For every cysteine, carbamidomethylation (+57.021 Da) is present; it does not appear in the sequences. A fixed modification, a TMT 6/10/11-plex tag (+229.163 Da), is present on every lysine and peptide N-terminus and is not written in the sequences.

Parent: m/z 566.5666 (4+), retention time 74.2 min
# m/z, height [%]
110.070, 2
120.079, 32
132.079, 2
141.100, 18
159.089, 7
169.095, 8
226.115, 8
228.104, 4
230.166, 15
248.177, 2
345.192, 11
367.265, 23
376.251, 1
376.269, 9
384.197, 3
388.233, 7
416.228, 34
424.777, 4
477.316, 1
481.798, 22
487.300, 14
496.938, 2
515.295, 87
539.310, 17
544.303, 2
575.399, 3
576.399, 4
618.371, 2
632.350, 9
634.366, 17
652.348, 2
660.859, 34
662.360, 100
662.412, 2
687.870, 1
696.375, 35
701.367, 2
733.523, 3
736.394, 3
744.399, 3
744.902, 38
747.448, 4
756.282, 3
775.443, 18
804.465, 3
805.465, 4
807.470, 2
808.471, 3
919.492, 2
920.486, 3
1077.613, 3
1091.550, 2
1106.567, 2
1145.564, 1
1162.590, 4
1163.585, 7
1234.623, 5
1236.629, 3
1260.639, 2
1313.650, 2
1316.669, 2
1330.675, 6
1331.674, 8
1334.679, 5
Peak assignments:
y(1) +K: 376.269
y(2) +K: 733.523
y(2) 2+: 367.265
y(3) 2+ +D: 424.777
y(4) 2+ +N: 481.798
y(5) +D: 1077.613
y(5) 2+: 539.310
y(6) 2+ +W: 632.350
y(7) 2+ +G: 660.859
y(8) 2+ +A: 696.375
y(9) 2+ +P: 744.902
y(9) 3+: 496.938
b(1) +D: 345.192
b(2) +A: 416.228
b(3) +V: 515.295
b(4) +F: 662.360
b(5) +I: 775.443
y(7)-NH3 2+: 652.348
y(8)-NH3 2+: 687.870
y(9)-NH3 2+: 736.394
a(2): 388.233
a(3): 487.300
a(4): 634.366
a(5): 747.448
internal PA-CO: 141.100
internal PA: 169.095
internal PAG: 226.115
F immonium: 120.079
W immonium: 159.089
cleaved tag: 230.166
Match: DAVFIPAGWDNDKK (almost certain, 99%)
PTMs: only the fixed ones; Elemental formula: C96[13C]12H166N21[15N]3O28; Cleavages seen: 13 of 13; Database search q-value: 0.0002; Measured neutral mass: 2262.237 Da

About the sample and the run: Derived from Mus musculus. The study tests whether sitagliptin, an antidiabetic drug, reduces L-dopa-induced dyskinesia in a mouse model of Parkinson's disease made by unilateral 6-OHDA lesion. Lesioned mice received L-dopa with vehicle or with sitagliptin for 11 days, and striatal proteomes were compared by TMT 11-plex labelling with high-pH fractionation. The sample: run type: fraction series; material: striatum; mixed conditions: vehicle + L-dopa and sitagliptin + L-dopa; fraction: fraction 05. Proteins were proteolysed with trypsin. For these measurements the instrument was Orbitrap Exploris 240 and fragmentation was done by HCD.